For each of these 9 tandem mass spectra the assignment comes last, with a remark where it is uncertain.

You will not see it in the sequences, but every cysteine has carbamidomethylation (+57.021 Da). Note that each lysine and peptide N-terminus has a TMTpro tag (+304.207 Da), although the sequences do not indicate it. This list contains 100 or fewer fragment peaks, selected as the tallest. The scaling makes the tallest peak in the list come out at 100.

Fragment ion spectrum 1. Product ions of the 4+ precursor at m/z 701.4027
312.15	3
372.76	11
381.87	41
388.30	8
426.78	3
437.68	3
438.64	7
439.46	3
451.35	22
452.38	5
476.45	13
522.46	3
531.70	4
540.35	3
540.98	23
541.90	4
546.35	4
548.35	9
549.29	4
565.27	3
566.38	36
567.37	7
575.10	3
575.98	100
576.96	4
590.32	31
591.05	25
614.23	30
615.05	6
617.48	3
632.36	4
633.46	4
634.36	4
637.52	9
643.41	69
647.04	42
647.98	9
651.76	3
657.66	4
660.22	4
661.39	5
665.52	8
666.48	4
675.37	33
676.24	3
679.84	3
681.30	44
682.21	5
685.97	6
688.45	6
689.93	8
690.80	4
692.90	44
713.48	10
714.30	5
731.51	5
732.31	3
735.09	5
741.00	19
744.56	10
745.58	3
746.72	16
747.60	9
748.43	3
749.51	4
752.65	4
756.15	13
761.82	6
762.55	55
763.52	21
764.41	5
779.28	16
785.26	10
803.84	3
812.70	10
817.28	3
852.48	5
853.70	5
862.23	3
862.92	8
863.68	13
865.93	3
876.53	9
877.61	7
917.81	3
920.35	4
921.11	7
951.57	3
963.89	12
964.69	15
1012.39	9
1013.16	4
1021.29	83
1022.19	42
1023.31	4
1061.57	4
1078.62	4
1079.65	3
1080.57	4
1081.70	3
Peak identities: y1 +K = 451.35, y2 +D = 566.38, y3 +V = 665.52, y4 +P = 762.55, y4++ = 381.87, y5 +N = 876.53, y7 +DS = 1078.62, y8++ +K = 756.15, y9++ +I = 812.70, b5 = 852.48, b6 +V = 951.57, b6++ = 476.45, b7 +E = 1080.57, b7++ = 540.98, b8++ +V = 590.32, b9++ +I = 647.04, b13++ = 1021.29, y2-H2O = 548.35, y4-H2O = 744.56, b13-H2O++ = 1012.39, b12++ or y6 = 963.89, y2-H2O M+1 = 549.29, y2 M+1 = 567.37, y3 M+1 = 666.48, y4 M+1 = 763.52, y7 M+1 = 1079.65, b7 M+1 = 1081.70
Top hit: FGEDVVEVIKDSNPVDK 99%
Molecular formula: C107[13C]21H207N23[15N]6O39 | Calculated mass: 2801.5633 Da | Precursor error: +6.6 ppm | Bond coverage: 11 of 16 | From protein: Dedicator of cytokinesis protein 7 (DOCK7, Q96N67) | Observed mass: 2801.582 Da

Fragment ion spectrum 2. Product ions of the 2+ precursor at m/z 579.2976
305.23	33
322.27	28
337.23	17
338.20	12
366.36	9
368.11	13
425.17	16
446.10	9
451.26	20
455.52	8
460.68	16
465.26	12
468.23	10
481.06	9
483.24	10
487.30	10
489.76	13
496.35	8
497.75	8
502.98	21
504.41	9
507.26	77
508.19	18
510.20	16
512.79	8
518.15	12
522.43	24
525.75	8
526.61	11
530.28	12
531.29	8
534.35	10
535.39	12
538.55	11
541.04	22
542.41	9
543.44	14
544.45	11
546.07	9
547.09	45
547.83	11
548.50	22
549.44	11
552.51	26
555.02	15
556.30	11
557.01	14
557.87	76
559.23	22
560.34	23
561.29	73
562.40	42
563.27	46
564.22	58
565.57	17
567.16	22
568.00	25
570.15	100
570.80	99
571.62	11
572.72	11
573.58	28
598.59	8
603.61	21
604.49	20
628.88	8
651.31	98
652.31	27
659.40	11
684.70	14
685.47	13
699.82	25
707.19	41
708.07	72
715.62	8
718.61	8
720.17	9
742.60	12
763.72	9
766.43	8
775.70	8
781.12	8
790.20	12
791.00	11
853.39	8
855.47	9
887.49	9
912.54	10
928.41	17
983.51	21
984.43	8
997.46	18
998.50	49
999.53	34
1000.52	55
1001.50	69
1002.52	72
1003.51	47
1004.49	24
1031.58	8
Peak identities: y7 = 651.31, y8 +D = 766.43, b3 +SDG = 564.22, b6 +SGF = 855.47, b8 +GA = 983.51, y5 or b2 = 507.26, precursor-H2O++ = 570.15, y7 M+1 = 652.31, b8 M+1 = 984.43
Top hit: SDGSGFGAR 99%
Molecular formula: C42[13C]7H77N13[15N]2O17 | Calculated mass: 1156.5797 Da | Precursor error: +0.8 ppm | Bond coverage: 5 of 8 | From protein: Pericentrin (PCNT, O95613) | Observed mass: 1156.581 Da

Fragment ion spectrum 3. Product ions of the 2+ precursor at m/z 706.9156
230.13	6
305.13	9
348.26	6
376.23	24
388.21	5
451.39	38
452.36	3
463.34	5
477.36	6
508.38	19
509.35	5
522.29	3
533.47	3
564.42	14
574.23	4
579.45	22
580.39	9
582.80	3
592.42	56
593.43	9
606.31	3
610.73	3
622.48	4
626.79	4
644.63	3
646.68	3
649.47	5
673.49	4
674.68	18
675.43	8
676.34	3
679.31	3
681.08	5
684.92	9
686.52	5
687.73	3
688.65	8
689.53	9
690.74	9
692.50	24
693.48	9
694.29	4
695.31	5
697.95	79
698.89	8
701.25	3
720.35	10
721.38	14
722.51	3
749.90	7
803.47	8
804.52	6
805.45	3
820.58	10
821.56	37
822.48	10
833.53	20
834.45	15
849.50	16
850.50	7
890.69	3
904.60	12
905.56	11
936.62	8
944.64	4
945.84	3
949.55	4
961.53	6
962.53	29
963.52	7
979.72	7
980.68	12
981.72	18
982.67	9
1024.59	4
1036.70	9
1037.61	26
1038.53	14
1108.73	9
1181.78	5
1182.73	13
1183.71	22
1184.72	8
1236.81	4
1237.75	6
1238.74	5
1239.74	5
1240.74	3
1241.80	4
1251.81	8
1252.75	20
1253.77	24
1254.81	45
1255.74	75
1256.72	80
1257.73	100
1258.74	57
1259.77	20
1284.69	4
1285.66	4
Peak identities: y1 +K = 451.39, y2 +Q = 579.45, y3 +L = 692.50, y4 +E = 821.56, y6 +SE = 1037.61, b1 +A = 376.23, b2 +S = 463.34, b3 +E = 592.42, b4 +E = 721.38, b6 +LQ = 962.53, y4-H2O = 803.47, a1 = 348.26, a3 = 564.42, precursor-H2O++ = 697.95, y1 M+1 = 452.36, y2 M+1 = 580.39, b3 M+1 = 593.43, y3 M+1 = 693.48, b4 M+1 = 722.51, y4 M+1 = 822.48, b6 M+1 = 963.52, y6 M+1 = 1038.53
Top hit: ASEELQK 95%
Molecular formula: C49[13C]14H107N11[15N]4O20 | Calculated mass: 1411.8168 Da | Precursor error: -0.1 ppm | Bond coverage: 6 of 6 | From protein: Calcyclin-binding protein (CACYBP, Q9HB71) | Observed mass: 1411.817 Da

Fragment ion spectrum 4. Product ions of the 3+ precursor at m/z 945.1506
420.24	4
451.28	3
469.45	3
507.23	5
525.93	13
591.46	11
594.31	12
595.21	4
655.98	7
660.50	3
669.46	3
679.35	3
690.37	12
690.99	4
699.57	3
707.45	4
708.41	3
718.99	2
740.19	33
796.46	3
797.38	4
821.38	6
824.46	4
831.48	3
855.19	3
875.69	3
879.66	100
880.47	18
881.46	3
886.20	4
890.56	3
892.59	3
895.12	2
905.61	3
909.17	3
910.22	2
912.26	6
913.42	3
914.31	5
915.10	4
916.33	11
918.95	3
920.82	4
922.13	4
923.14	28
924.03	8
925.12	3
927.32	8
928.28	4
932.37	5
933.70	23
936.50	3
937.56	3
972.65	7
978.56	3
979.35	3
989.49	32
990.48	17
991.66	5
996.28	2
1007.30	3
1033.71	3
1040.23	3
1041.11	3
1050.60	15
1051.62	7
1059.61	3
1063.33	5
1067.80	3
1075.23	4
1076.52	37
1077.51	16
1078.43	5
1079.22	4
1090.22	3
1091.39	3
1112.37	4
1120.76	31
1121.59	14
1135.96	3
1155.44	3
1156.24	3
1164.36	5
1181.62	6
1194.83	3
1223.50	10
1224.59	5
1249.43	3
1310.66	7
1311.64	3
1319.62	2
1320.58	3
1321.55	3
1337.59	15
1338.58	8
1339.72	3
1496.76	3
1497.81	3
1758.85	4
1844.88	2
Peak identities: y4 = 420.24, y5 +S = 507.23, y6 +S = 594.31, y7 +L = 707.45, y8 +N = 821.38, y10 +PA = 989.49, y11 +S = 1076.52, y12 +F = 1223.50, y13 +N = 1337.59, y13++ = 669.46, y14++ +V = 718.99, b4 = 824.46, b6 +LL = 1050.60, b6++ = 525.93, b7 +M = 1181.62, b7++ = 591.46, b8 +E = 1310.66, b10 +SV = 1496.76, b12++ +NF = 879.66, b13 +S = 1844.88, b13++ = 923.14, b17++ = 1120.76, y7-NH3 = 690.37, y13-H2O = 1319.62, y6 M+1 = 595.21, y10 M+1 = 990.48, b6 M+1 = 1051.62, y11 M+1 = 1077.51, y12 M+1 = 1224.59, b8 M+1 = 1311.64, y13 M+1 = 1338.58, b10 M+1 = 1497.81
Top hit: YLQDLLMESVNFSPANLSSTGSR 99%
Molecular formula: C117[13C]7H198N30[15N]2O41S | Calculated mass: 2832.4288 Da | Precursor error: +0.4 ppm | Bond coverage: 14 of 22 | From protein: HAUS augmin-like complex subunit 1 (HAUS1, Q96CS2) | Observed mass: 2832.430 Da

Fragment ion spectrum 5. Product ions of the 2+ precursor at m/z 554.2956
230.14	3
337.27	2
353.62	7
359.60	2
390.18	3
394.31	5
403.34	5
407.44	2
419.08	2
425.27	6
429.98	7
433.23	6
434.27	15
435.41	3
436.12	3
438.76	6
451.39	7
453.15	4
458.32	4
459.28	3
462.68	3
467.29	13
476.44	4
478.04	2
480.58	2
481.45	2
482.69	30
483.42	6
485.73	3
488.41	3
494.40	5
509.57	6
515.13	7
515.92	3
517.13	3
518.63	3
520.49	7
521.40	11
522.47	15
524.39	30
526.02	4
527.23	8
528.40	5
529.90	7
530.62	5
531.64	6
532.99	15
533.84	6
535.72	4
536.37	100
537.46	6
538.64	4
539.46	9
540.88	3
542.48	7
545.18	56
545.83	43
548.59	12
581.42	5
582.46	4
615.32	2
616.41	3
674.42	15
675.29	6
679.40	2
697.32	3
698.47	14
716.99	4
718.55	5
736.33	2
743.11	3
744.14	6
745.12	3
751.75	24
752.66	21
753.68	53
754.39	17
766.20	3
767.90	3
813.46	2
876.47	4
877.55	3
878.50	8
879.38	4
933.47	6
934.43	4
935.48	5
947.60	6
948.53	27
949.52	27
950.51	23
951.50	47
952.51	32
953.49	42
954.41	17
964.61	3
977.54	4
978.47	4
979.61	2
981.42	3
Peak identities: y4 = 390.18, y5 +H = 527.23, y6 +F = 674.42, b1 +E = 434.27, b2 +F = 581.42, b5 +HSA = 876.47, b6 +G = 933.47, b6++ = 467.29, precursor-H2O++ = 545.18, b1 M+1 = 435.41, y6 M+1 = 675.29, b6 M+1 = 934.43
Top hit: EFHSAGR 90%
Molecular formula: C42[13C]7H75N13[15N]2O14 | Calculated mass: 1106.5793 Da | Precursor error: -2.4 ppm | Bond coverage: 5 of 6 | From protein: Erbin (ERBIN, Q96RT1) | Observed mass: 1106.577 Da

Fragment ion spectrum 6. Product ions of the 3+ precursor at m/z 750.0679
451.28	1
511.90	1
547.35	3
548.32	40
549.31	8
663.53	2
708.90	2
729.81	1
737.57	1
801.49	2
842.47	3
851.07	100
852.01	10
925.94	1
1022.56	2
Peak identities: y2 +PK = 548.32, b6 = 1022.56, b11++ = 801.49, b12++ +V = 851.07
Top hit: NFDEVISCFANVPK 60%
Observed mass: 2247.182 Da

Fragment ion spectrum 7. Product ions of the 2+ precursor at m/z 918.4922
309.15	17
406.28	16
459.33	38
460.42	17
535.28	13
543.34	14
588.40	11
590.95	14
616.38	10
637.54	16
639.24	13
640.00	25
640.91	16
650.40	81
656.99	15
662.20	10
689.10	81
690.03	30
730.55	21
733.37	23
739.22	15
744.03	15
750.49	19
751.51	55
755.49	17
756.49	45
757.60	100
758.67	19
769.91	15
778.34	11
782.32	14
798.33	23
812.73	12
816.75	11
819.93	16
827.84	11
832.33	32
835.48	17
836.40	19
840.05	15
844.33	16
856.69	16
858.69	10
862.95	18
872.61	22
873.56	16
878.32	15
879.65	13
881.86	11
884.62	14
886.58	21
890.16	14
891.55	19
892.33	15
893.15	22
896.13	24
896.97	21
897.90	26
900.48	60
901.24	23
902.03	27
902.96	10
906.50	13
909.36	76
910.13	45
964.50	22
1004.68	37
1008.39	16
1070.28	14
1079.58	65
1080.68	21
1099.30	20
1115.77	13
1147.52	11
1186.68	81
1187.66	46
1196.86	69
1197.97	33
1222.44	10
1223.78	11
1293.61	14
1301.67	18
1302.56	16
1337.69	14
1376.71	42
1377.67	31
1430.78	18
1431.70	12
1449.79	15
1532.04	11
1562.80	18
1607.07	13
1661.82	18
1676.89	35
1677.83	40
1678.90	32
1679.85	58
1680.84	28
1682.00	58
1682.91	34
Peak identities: y5 = 543.34, y7 +TI = 757.60, y8 +D = 872.61, y10 +NE = 1115.77, y11 +A = 1186.68, y12 +D = 1301.67, y13 +E = 1430.78, b1 +T = 406.28, b2 +E = 535.28, b3 +D = 650.40, b5 +AN = 835.48, b6 +E = 964.50, b7 +D = 1079.58, b9 +TI = 1293.61, b11 +GV = 1449.79, b12 +L = 1562.80, b13 +V = 1661.82, precursor-H2O++ = 909.36, y7 M+1 = 758.67, b7 M+1 = 1080.68, y11 M+1 = 1187.66, y12 M+1 = 1302.56
Top hit: TEDANEDTIGVLVR 99%
Molecular formula: C71[13C]7H131N19[15N]2O29 | Calculated mass: 1834.9597 Da | Precursor error: +5.5 ppm | Bond coverage: 11 of 13 | From protein: Tumor necrosis factor receptor superfamily member 19L (RELT, Q969Z4) | Observed mass: 1834.970 Da

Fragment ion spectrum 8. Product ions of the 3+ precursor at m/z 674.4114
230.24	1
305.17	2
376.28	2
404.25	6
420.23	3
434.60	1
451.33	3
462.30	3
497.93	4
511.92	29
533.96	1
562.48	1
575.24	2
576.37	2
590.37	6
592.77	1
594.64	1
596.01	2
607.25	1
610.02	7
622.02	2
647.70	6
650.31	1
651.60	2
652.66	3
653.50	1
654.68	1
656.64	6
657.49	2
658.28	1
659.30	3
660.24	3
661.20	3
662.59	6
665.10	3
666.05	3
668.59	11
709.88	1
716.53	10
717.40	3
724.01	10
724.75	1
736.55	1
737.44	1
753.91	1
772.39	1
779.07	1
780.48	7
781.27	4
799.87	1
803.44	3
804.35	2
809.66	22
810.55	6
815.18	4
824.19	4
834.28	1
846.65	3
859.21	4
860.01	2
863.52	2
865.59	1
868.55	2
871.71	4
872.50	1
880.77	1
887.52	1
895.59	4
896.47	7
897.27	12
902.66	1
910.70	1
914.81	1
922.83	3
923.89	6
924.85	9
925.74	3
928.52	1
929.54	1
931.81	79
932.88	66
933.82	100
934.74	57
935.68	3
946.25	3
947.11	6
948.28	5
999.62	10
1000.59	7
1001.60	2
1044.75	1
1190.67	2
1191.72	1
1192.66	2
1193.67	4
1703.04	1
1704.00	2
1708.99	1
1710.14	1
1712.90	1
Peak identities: y4 = 462.30, y7 +EVI = 803.44, y9 +PV = 999.62, y10++ +K = 716.53, y12++ +GE = 809.66, b1 +V = 404.25, b3 +GE = 590.37, b4++ +K = 511.92, b6++ +PV = 610.02, b8++ +EV = 724.01, b9++ +I = 780.48, b10++ +S = 824.19, b10-H2O++ = 815.18, b11-H2O++ = 871.71, a1 = 376.28, precursor-H2O+++ = 668.59, y9 M+1 = 1000.59
Top hit: VGEKPVEVISLSR 99%
Molecular formula: C78[13C]14H159N19[15N]4O26 | Calculated mass: 2020.2178 Da | Precursor error: -2.7 ppm | Bond coverage: 7 of 12 | From protein: Immunoglobulin superfamily member 3 (IGSF3, O75054) | Observed mass: 2020.212 Da

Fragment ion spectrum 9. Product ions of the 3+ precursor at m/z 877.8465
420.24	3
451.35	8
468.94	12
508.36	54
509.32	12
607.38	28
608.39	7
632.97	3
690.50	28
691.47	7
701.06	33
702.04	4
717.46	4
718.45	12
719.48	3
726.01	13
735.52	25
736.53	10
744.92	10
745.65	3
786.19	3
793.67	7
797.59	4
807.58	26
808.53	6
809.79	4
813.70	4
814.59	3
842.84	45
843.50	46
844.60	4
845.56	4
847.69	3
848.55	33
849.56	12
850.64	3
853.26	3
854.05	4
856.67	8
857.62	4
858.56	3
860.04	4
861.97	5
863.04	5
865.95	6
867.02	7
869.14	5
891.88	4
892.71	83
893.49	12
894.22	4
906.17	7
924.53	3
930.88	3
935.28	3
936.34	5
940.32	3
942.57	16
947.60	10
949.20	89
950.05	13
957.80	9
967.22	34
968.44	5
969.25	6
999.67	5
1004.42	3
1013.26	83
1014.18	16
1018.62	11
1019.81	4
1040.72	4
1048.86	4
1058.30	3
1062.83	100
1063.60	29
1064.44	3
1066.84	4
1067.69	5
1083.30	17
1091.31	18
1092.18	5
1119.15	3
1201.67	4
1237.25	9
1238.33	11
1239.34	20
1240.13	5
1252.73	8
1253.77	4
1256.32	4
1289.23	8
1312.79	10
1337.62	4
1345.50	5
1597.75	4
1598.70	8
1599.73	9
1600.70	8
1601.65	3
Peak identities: y1 +K = 451.35, y2 +G = 508.36, y3 +V = 607.38, y4 +Q = 735.52, y5 +I = 848.55, y6 +V = 947.60, y7 +A = 1018.62, y9 +AY = 1252.73, b9++ = 690.50, b10++ +A = 726.01, b12++ +YA = 842.84, b13++ +V = 892.71, b14++ +I = 949.20, b15++ +Q = 1013.26, b16++ +V = 1062.83, b17++ +G = 1091.31, y4-NH3 = 718.45, y2 M+1 = 509.32, y3 M+1 = 608.39, y4-NH3 M+1 = 719.48, y4 M+1 = 736.53, y5 M+1 = 849.56, y9 M+1 = 1253.77
Top hit: AKGPGGTSDAYAVIQVGK 99%
Molecular formula: C99[13C]21H198N24[15N]6O34 | Calculated mass: 2630.5213 Da | Precursor error: -1.4 ppm | Bond coverage: 9 of 17 | From protein: Rab11 family-interacting protein 1 (RAB11FIP1, Q6WKZ4) | Observed mass: 2630.518 Da

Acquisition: The sample is from Homo sapiens. Protease: trypsin. Spectra were recorded on Orbitrap Fusion using CID fragmentation. Expect fragment mass errors of up to 0.5 m/z.